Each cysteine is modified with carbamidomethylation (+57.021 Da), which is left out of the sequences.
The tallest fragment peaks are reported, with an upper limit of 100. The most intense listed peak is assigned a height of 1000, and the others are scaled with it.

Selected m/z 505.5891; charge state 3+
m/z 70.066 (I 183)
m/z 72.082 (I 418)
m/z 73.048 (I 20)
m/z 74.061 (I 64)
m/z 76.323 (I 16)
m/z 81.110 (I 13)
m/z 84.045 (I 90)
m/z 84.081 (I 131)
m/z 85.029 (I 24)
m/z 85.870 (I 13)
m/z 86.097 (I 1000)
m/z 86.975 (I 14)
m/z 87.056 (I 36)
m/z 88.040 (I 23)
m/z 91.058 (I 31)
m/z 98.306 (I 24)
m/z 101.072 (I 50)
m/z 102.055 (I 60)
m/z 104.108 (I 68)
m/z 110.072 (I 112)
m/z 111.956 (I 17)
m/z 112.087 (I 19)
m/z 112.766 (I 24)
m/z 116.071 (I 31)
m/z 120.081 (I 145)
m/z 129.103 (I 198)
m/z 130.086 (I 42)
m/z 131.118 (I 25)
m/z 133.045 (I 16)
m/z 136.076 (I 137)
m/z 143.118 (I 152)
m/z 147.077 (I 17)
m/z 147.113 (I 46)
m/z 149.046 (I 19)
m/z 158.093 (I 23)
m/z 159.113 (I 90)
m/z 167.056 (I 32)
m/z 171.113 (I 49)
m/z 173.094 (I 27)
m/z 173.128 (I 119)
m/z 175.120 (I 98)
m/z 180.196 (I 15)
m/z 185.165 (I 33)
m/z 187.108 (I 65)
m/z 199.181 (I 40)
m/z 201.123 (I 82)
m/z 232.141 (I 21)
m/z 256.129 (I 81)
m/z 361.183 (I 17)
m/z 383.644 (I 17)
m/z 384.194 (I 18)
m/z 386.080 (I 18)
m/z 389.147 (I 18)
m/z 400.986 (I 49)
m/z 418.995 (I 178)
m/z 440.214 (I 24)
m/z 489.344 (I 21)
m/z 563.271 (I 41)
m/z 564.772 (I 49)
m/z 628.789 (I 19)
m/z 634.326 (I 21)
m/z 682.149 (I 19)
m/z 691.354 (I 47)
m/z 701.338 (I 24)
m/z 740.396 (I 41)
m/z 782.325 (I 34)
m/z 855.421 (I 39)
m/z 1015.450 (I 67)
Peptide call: ISSVLCDYQSSKK
Confidence: firm, 99%
Mods: only the fixed ones
Formula: C64H107N17O23S
Mass error: +0.5 ppm
Bonds covered: 7 of 12
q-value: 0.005
From protein: Acetyl-coenzyme A carboxylase carboxyl transferase subunit beta, chloroplastic (accD, P56765)
Species: Arabidopsis thaliana
Observed mass: 1513.745 Da
Residues the ladder does not order: S3-V4, Y8-K12
Peak assignments: 72.082 = imm V | 74.061 = y1^2+ | 84.045 = imm Q-NH3 | 84.081 = imm K-NH3 | 86.097 = imm L/I | 88.040 = imm D | 101.072 = imm Q | 129.103 = y1-H2O | 130.086 = y1-NH3 | 133.045 = imm C(cam) | 136.076 = imm Y | 147.113 = y1 | 159.113 = int. SV-CO | 173.128 = a2 | 187.108 = int. SV | 201.123 = b2 | 389.147 = int. LCD | 564.772 = y9^2+ | 701.338 = y12^2+ | 740.396 = y6 | 855.421 = y7 | 1015.450 = y8

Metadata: Sample: Arabidopsis thaliana. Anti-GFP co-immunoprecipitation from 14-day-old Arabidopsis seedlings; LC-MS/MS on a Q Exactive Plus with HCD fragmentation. Experimental condition: material: seedlings; time: 14 days; extract: anti-GFP co-immunoprecipitate. The proteins were cleaved with trypsin. Multiply charged fragments may be listed at their singly charged m/z, since the data were charge-deconvoluted.